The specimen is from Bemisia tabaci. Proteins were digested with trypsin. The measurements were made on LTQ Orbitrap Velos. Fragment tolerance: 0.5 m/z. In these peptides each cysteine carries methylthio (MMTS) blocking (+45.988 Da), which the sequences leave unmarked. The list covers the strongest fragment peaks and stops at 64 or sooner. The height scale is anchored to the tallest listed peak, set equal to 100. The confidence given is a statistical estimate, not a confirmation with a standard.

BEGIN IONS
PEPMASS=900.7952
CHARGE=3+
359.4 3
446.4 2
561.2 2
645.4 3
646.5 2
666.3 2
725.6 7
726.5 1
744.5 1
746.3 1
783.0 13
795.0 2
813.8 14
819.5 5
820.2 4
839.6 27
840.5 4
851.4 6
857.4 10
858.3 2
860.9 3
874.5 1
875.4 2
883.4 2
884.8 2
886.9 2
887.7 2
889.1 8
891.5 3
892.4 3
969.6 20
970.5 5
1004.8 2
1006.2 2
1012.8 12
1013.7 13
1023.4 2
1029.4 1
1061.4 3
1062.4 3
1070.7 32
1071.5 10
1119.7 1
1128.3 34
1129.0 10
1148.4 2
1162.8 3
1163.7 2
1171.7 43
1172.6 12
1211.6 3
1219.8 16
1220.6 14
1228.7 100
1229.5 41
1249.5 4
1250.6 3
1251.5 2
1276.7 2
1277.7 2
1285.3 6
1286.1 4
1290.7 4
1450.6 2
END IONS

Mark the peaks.
645.4 -> y5 | 891.5 -> y7 | 1249.5 -> y11 | 725.6 -> y13^2 | 783.0 -> y14^2 | 839.6 -> y15^2 | 969.6 -> y17^2 | 1012.8 -> y18^2 | 1070.7 -> y19^2 | 1128.3 -> y20^2 | 1171.7 -> y21^2 | 1228.7 -> y22^2 | 819.5 -> y22^3 | 1285.3 -> y23^2 | 857.4 -> y23^3 | 359.4 -> b3 | 561.2 -> b5 | 1023.4 -> b9 | 1219.8 -> y22-18^2 | 892.4 -> b8-18 | 813.8 -> y22-18^3 or y22-17^3 | 1250.6 -> y11 M+1

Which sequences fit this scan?
1. MLNSDDSFILDTVTSGIFVWVGKR | 0.99